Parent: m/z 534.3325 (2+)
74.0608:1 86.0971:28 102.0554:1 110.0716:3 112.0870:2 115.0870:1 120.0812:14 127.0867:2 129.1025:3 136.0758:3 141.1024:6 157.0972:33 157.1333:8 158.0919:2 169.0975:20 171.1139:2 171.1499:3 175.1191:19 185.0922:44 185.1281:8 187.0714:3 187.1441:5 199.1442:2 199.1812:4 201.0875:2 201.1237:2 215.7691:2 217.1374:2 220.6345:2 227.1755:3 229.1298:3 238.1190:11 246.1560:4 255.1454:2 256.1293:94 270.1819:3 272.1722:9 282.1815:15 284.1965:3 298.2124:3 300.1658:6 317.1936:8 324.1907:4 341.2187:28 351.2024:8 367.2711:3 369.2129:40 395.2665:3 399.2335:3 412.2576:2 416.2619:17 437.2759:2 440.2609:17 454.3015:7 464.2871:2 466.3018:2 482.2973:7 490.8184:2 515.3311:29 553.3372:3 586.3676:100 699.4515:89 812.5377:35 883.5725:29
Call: SPALIAVVAAR, firm, 99%
Molecular formula: C48H86N14O13
Calculated monoisotopic mass: 1066.6499 Da
Matched intensity: 90%
Protein's organism: Frankia alni
Precursor neutral mass: 1066.650 Da
Residues whose order the peaks leave open: none
Assignments: Imm-L/I at 86.0971, Imm-R-NH3 at 112.0870, int. PA-CO at 141.1024, a2 at 157.0972, int. AL-CO at 157.1333, y1-NH3 at 158.0919, int. PA at 169.0975, int. AV at 171.1139, int. VV-CO at 171.1499, y1 at 175.1191, b2 at 185.0922, int. AL at 185.1281, int. VV at 199.1442, int. LI-CO at 199.1812, int. LI at 227.1755, y2-NH3 at 229.1298, b3-H2O at 238.1190, y2 at 246.1560, b3 at 256.1293, int. AVV at 270.1819, int. PAL at 282.1815, int. IAV at 284.1965, int. ALI at 298.2124, y3-NH3 at 300.1658, y3 at 317.1936, a4 at 341.2187, b4-H2O at 351.2024, b4 at 369.2129, int. PALI at 395.2665, y4-NH3 at 399.2335, y4 at 416.2619, a5 at 454.3015, b5-H2O at 464.2871, int. PALIA at 466.3018, b5 at 482.2973, y10++ at 490.8184, y5 at 515.3311, b6 at 553.3372, y6 at 586.3676, y7 at 699.4515, y8 at 812.5377, y9 at 883.5725

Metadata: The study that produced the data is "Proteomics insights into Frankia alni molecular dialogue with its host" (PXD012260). Sample source (organism): Frankia alni ACN14a. Experimental condition: strain: ACN14a. The digest was prepared with trypsin. Data acquired on Q Exactive.